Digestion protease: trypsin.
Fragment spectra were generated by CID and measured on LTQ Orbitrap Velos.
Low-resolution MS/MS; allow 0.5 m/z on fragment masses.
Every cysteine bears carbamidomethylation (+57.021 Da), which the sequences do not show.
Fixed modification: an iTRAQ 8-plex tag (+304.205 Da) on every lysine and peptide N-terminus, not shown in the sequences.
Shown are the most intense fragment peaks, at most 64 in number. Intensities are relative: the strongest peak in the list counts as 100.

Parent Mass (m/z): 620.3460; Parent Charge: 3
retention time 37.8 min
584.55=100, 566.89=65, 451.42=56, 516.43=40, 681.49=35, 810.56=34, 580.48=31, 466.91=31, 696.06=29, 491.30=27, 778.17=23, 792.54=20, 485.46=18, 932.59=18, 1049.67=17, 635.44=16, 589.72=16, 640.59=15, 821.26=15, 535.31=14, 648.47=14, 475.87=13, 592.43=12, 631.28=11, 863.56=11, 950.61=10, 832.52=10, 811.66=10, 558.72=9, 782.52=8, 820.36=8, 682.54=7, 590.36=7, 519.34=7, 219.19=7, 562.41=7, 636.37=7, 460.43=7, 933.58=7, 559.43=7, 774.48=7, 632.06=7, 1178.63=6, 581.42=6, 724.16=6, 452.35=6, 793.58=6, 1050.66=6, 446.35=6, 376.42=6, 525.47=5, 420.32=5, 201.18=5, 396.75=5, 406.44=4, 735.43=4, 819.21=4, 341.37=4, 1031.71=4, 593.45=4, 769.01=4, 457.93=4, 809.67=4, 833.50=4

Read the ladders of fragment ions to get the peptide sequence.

Given a precursor m/z of 620.3460 and a charge of 3+, the neutral mass equals 1858.016 Da.

y series (read from the C-terminus; start 19.018, water plus a proton):
y1 451.42: +432.40 = K(+304.21)
y2 580.48: +129.06 = E
y3 681.49: +101.01 = T
y4 810.56: +129.07 = E
Mass difference, last y ion to MH+: 1048.46 = residues left unassigned

b series read N-terminus first; origin at a proton (1.007):
b1 406.44: +405.43 = T with the terminal +304.21
b2 519.34: +112.90 = L/I
b3 648.47: +129.13 = E
b4 735.43: +86.96 = S
b5 863.56: +128.13 = Q
b6 950.61: +87.05 = S
b7 1049.67: +99.06 = V
b8 1178.63: +128.96 = E
The whole peptide (MH+ - H2O) lies 662.38 above the last b ion, matching residues left unassigned

So the match is TLESQSVETEK, and its mass works out to 1858.014 Da. Telling L from I takes more than these masses.

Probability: 99%
Peak labels:
mz,ion
451.42,y1
516.43,b7-18^2
681.49,y3
810.56,y4
580.48,y2
466.91,b6-18^2
696.06,b10-18^2
792.54,y4-18
932.59,b6-18
1049.67,b7
589.72,b8^2
640.59,b9^2
648.47,b3
475.87,b6^2
863.56,b5
950.61,b6
811.66,y4 M+1
682.54,y3 M+1
519.34,b2
562.41,y2-18
1178.63,b8
581.42,y2 M+1
452.35,y1 M+1
1050.66,b7 M+1
446.35,y5-18^2
525.47,b7^2
406.44,b1
735.43,b4
341.37,y3^2
1031.71,b7-18